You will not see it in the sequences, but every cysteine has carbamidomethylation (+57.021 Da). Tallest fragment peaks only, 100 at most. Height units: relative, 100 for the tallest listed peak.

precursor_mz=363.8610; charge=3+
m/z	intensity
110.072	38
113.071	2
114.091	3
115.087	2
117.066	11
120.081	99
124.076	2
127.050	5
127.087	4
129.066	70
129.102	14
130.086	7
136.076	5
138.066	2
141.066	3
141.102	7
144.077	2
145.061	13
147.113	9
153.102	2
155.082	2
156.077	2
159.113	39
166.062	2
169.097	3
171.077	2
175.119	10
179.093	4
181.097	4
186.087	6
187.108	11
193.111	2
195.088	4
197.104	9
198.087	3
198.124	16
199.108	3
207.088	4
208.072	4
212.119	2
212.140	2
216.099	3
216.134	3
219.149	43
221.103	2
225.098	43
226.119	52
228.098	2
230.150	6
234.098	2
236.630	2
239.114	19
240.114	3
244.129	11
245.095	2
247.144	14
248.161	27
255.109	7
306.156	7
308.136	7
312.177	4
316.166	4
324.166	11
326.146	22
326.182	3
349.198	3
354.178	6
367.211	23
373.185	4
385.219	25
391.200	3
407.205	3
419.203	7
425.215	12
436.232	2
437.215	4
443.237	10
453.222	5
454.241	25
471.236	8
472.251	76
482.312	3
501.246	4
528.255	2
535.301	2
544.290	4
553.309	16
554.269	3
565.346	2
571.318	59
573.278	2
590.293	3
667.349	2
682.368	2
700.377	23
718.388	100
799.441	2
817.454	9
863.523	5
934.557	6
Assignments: 110.07 (imm. H), 117.07 (int(GS-CO)), 120.08 (imm. F), 127.05 (int(GS-H2O)), 129.07 (b(2)), 129.10 (y(1)-H2O), 130.09 (y(1)-NH3), 145.06 (int(GS)), 147.11 (y(1)), 159.11 (int(SV-CO)), 169.10 (int(SV-H2O)), 186.09 (b(3)), 187.11 (int(SV)), 193.11 (y(3)^2), 197.10 (int(SH-CO)), 198.09 (int(AGS-H2O)), 207.09 (int(SH-H2O)), 216.10 (int(AGS)), 219.15 (int(VF-CO)), 221.10 (int(HT-H2O)), 225.10 (int(SH)), 226.12 (int(GSV-H2O)), 230.15 (y(2)-H2O), 236.63 (y(4)^2), 239.11 (int(HT)), 244.13 (int(GSV)), 247.14 (int(VF)), 248.16 (y(2)), 255.11 (b(4)-H2O), 306.16 (int(VSH-H2O)), 308.14 (int(SHT-H2O)), 324.17 (int(VSH)), 326.15 (int(SHT)), 354.18 (b(5)-H2O), 367.21 (y(3)-H2O), 385.22 (y(3)), 391.20 (int(GSVF)), 425.22 (int(VSHT)), 454.24 (y(4)-H2O), 471.24 (int(FVSH)), 472.25 (y(4)), 501.25 (b(6)-H2O), 553.31 (y(5)-H2O), 571.32 (y(5)), 700.38 (y(6)-H2O), 718.39 (y(6)), 799.44 (y(7)-H2O), 817.45 (y(7))
Proposed peptides:
* GAGSVFVSHTK - 99%
Modifications: none
Elemental formula: C48H76N14O15
Mass error: -0.3 ppm
Matched intensity: 84%
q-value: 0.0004
Protein match: Large ribosomal subunit protein uL2 (RpL8, Q95V39)
Protein positions: 11-21
Taxon: Spodoptera frugiperda
Measured neutral mass: 1088.561 Da

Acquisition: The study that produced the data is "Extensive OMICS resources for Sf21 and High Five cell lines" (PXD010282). The study's record names Spodoptera frugiperda and Trichoplusia ni. Experimental condition: strain: Sf21; material: cells; extract: tryptic peptides, high pH reversed-phase prefractionated; method: MaxQuant Andromeda peak list, HCD FTMS. Digested with trypsin. Note that fragments of known charge are reported as if singly charged.